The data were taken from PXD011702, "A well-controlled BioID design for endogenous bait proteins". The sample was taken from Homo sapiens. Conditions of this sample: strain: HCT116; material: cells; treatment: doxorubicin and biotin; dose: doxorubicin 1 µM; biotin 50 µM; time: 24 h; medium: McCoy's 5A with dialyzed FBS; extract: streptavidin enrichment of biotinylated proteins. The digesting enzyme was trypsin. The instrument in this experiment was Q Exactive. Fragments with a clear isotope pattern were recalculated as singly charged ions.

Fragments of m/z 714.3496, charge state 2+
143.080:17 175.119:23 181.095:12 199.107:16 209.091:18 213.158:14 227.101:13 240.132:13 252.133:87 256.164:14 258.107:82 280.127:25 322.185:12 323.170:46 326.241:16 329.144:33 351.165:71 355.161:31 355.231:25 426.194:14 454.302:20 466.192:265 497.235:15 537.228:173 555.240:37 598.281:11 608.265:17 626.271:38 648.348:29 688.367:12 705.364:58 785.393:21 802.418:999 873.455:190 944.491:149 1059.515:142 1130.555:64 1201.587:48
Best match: EPAADAAPGPSAAFR (very strong)
Modified residues: none | Molecular formula: C62H94N18O21 | Calculated mass: 1426.6841 Da | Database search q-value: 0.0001 | Protein match: General transcription factor 3C polypeptide 4 (GTF3C4, Q9UKN8) | Species: Homo sapiens | Precursor neutral mass: 1426.685 Da | Order not shown by the fragments: E1-P2, P10-A13
Peak identities: y1 = 175.119, y2 = 322.185, y6 = 648.348, y7 = 705.364, y8 = 802.418, y9 = 873.455, y10 = 944.491, y11 = 1059.515, y12 = 1130.555, y13 = 1201.587, b2 = 227.101, b6 = 555.240, b7 = 626.271, y8-NH3 = 785.393, b2-H2O = 209.091, b3-H2O = 280.127, b4-H2O = 351.165, b5-H2O = 466.192, b6-H2O = 537.228, b7-H2O = 608.265, a2 = 199.107, a7 = 598.281, internal AA = 143.080, internal PAA = 240.132, internal PGP = 252.133, internal AAD = 258.107, internal APGP = 323.170, internal AADA = 329.144, internal PAAD = 355.161, internal PAADA = 426.194, internal PAADAA = 497.235